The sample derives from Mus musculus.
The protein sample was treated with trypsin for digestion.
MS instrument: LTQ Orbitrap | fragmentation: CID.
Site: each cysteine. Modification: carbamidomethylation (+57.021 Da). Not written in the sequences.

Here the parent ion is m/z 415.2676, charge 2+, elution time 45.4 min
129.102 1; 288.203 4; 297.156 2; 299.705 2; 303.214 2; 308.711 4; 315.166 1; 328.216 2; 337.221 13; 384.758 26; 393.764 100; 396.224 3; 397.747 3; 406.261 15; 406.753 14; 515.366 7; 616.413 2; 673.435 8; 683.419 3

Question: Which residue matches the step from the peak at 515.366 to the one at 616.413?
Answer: The spacing comes out at 101.047. That corresponds to threonine (T), residue mass 101.048.

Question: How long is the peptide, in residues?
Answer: 7 residues in total.

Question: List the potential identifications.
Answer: {"[Carbamyl]-LGTVIRK": "probable, 90%"}

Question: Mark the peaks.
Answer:
- y2, 303.214
- y4, 515.366
- y5, 616.413
- y5^2, 308.711
- y6, 673.435
- y6^2, 337.221
- b3, 315.166
- b6, 683.419
- y5-18^2, 299.705
- y6-18^2, 328.216
- b3-18, 297.156
- b4-18, 396.224
- a1, 129.102
- precursor-18^2, 406.261
- precursor-17^2, 406.753

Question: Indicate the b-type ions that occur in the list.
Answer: b3 and b6.